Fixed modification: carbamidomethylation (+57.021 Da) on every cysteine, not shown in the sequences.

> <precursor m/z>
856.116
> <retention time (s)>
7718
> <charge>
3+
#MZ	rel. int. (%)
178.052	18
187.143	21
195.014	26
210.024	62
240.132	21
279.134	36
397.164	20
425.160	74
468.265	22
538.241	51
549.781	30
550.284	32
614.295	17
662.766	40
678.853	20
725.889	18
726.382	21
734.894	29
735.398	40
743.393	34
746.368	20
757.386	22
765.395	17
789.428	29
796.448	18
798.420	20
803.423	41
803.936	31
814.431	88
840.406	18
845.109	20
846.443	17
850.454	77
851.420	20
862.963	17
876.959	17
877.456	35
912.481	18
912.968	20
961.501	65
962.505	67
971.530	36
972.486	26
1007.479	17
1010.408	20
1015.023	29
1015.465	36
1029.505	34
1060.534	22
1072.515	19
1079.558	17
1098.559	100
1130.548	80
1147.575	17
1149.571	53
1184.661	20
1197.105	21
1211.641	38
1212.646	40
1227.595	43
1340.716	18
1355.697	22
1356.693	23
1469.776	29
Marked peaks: 468.265 = y4 | 743.393 = y6 +QF | 814.431 = y7 +A | 961.501 = y8 +F | 1227.595 = y10 +EH | 614.295 = y10²⁺ | 1355.697 = y11 +K | 796.448 = b7 | 1098.559 = b10 +SSQ | 549.781 = b10²⁺ | 1211.641 = b11 +L | 734.894 = b13²⁺ +KE | 803.423 = b14²⁺ +H | 876.959 = b15²⁺ +F | 912.481 = b16²⁺ +A | 726.382 = y6-NH3 | 877.456 = y15-NH3²⁺ | 912.968 = y16-NH3²⁺ | 1197.105 = y21-NH3²⁺ | 725.889 = b13-H2O²⁺ | 850.454 = precursor-NH3³⁺ | 550.284 = b10²⁺ iso1 | 735.398 = b13²⁺ iso1 | 962.505 = y8 iso1 | 1212.646 = b11 iso1 | 1356.693 = y11 iso1
Candidates, best first: {"RIPWTAASSQLKEHFAQFGHVR": "90%"}
PTMs: none
Elemental formula: C117H176N36O30
Theoretical neutral mass: 2565.3353 Da
Explained intensity: 47%
Backbone bonds with an ion: 9 of 21
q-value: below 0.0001
Protein: SRA stem-loop-interacting RNA-binding protein, mitochondrial (SLIRP, Q9GZT3)
Protein positions: 25-46
Precursor neutral mass: 2565.326 Da
Order not shown by the fragments: R1-A7, S8-Q10, Q17-F18, G19-R22

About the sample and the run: Species in the dataset: Homo sapiens and Mus musculus. Proteins were subjected to digestion with trypsin. Note that the instrument was Q Exactive.